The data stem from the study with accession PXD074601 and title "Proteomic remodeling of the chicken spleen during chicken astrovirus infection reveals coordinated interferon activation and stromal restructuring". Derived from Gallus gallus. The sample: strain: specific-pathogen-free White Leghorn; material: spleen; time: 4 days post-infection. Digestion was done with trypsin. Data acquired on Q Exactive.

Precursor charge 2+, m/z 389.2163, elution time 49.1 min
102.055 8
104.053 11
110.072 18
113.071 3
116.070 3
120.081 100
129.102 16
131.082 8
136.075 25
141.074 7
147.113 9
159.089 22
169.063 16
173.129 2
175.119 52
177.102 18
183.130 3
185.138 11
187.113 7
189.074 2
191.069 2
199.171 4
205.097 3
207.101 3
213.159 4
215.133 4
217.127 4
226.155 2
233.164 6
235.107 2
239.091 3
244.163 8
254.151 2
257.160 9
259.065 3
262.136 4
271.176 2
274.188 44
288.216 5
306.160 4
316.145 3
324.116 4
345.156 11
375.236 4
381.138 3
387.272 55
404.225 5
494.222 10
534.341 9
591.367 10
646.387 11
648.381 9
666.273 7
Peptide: EGGFIVR
Conf.: firm
Molecular formula: C35H56N10O10
Theoretical neutral mass: 776.4181 Da
Precursor error: -0.1 ppm
Intensity explained: 56%
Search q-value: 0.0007
Precursor neutral mass: 776.418 Da
Residues the ladder does not order: none
Interpreted peaks: 175.119 -> y1, 274.188 -> y2, 387.272 -> y3, 534.341 -> y4, 591.367 -> y5, 648.381 -> y6, 257.160 -> y2-NH3, 169.063 -> b2-H2O, 102.055 -> a1, 177.102 -> internal-GF-CO, 205.097 -> internal-GF, 213.159 -> internal-IV, 120.081 -> immonium F